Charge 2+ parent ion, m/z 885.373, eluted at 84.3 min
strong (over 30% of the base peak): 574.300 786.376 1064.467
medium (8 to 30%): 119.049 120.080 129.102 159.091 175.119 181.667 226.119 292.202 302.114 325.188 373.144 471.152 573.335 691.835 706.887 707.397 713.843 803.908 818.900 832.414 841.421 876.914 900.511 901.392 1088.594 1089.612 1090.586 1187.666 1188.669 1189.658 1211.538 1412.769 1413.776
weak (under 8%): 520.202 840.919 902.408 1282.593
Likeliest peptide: WDADAFYDPDPSASGR 0.99
Modifications: none | Formula: C78H104N20O28 | Matched intensity: 46% | Backbone bonds with an ion: 9 of 15 | Protein match: Phenolphthiocerol/phthiocerol polyketide synthase subunit D (ppsD, P9WQE3) | Position in protein: 76-91 | Order not shown by the fragments: W1-D2, P9-D10, P11-G15
Fragment assignments: {"175.119": "y1+", "574.300": "y6+", "786.376": "y8+", "901.392": "y9+", "1064.467": "y10+", "1211.538": "y11+", "1282.593": "y12+", "302.114": "b2+", "373.144": "b3+", "120.080": "imm. F", "159.091": "imm. W"}

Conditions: The origin of the sample is Mycobacterium tuberculosis H37Rv. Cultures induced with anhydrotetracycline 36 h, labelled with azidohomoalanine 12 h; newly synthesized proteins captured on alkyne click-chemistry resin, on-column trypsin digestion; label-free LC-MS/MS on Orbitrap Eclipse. The proteins had been digested by trypsin. The mass spectrometer used for acquisition was Orbitrap Eclipse.